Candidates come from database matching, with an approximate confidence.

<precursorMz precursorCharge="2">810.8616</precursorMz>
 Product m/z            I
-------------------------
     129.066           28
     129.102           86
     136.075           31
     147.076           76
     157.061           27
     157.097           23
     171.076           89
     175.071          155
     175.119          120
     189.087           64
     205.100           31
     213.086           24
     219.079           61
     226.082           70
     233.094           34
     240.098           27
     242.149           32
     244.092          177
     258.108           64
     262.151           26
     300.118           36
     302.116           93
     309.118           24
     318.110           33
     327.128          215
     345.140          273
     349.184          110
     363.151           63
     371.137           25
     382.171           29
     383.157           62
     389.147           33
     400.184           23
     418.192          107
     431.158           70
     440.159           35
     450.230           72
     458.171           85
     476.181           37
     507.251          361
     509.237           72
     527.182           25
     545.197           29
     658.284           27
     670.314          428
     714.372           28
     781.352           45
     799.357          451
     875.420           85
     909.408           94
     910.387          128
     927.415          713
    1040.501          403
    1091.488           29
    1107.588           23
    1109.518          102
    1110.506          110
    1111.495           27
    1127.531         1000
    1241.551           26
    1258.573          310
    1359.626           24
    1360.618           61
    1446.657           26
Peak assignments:
* 175.119 = y1
* 262.151 = y2
* 349.184 = y3
* 450.230 = y4
* 507.251 = y5
* 670.314 = y6
* 799.357 = y7
* 400.184 = y7^2
* 927.415 = y8
* 1040.501 = y9
* 1127.531 = y10
* 1258.573 = y11
* 1359.626 = y12
* 1446.657 = y13
* 175.071 = b2
* 363.151 = b4
* 781.352 = y7-18
* 909.408 = y8-18
* 910.387 = y8-17
* 1109.518 = y10-18
* 1110.506 = y10-17
* 1241.551 = y11-17
* 157.061 = b2-18
* 244.092 = b3-18
* 345.140 = b4-18
* 476.181 = b5-18
* 147.076 = a2
* 171.076 = internal ST-18
* 189.087 = internal ST
* 205.100 = internal TM-28
* 219.079 = internal MS
* 233.094 = internal TM
* 240.098 = internal QE-18
* 242.149 = internal LQ
* 258.108 = internal QE
* 136.075 = imm. Y
Best match: SSSTMSLQEYGTSSR (high)
Error: -0.7 ppm; Intensity explained: 80%; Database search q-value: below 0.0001; Protein: Sorbin and SH3 domain-containing protein 1 (Sorbs1, Q62417); Position in protein: 592-606; Neutral mass: 1619.709 Da

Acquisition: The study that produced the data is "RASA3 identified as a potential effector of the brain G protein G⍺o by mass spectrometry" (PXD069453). Organism(s): Mus musculus. The peptides come from proteins digested with trypsin. The peptides were measured on Q Exactive Plus.